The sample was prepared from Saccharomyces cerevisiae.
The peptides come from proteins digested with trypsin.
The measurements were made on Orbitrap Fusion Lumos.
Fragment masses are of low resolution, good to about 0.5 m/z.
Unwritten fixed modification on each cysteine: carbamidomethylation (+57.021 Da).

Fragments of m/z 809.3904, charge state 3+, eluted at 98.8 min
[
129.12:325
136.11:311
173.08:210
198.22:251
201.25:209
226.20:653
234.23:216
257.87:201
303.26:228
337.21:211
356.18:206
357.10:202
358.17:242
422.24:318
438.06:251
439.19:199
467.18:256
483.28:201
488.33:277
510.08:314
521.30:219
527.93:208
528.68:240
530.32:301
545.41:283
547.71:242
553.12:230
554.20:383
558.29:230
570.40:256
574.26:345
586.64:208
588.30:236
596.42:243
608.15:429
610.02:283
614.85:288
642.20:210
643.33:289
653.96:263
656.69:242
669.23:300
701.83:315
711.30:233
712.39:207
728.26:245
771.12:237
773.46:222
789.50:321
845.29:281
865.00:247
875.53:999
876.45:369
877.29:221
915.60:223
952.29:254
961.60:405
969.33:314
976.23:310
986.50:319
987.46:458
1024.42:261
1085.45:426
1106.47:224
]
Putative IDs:
#1 KEES[Phospho]DSESLPQLQPAVSVSSTK, probability 0.65
#2 KEESDS[Phospho]ESLPQLQPAVSVSSTK, probability 0.25
#3 KEESDSES[Phospho]LPQLQPAVSVSSTK, probability 0.10
Too few site-determining ions to place the modification firmly.
Species: Saccharomyces cerevisiae
Matched peaks for the leading candidate: y9 at 875.53, b9-98 at 987.46, y6 at 608.15, b9 at 1085.45, b4 at 554.20, y9 13C at 876.45, y1-18 at 129.12, y10-17 at 986.50, y4 at 422.24, b5 at 669.23, a6 or y14^2 at 728.26, y5 at 521.30